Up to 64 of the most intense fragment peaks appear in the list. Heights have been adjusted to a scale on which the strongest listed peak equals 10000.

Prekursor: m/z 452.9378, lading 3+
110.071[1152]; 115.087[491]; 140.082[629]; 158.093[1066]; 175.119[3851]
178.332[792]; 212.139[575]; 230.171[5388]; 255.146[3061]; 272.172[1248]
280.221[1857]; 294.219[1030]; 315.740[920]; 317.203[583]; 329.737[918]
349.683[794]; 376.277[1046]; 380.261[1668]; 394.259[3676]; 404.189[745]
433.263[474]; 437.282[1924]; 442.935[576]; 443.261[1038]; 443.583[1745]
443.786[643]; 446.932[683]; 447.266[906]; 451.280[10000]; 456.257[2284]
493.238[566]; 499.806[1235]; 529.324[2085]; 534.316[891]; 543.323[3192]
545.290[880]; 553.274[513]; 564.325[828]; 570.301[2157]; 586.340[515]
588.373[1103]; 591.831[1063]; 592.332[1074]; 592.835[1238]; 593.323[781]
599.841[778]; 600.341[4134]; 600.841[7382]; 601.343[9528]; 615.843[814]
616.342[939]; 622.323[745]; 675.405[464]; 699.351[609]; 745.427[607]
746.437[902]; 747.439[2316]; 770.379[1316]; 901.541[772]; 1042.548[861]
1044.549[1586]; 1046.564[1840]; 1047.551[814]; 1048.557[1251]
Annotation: y1 at 175.12 | y2 at 272.17 | y4 at 456.26 | y5 at 570.30 | y7 at 770.38 | b1²⁺ at 294.22 | b2²⁺ at 329.74 | b3²⁺ at 394.26 | b4²⁺ at 451.28 | b5²⁺ at 499.81 | b6²⁺ at 543.32 | y1-NH3 at 158.09 | y2-NH3 at 255.15 | y5-NH3 at 553.27 | b6-H2O²⁺ at 534.32 | parent-H2O³⁺ at 446.93 | parent-NH3³⁺ at 447.27 | cleaved tag at 230.17
Best candidate: [TMT6plex]-K[TMT6plex]AENPSPR
Posterior probability: 0.99
Theoretical neutral mass: 1355.7927 Da; Matched intensity: 40%; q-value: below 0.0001; Order not shown by the fragments: none

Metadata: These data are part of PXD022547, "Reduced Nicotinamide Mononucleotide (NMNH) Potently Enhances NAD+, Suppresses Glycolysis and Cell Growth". This sample is of Homo sapiens origin. Experimental condition: material: cultured cells. Cleavage enzyme: trypsin. Acquisition details: instrument Orbitrap Fusion Lumos, fragmentation HCD.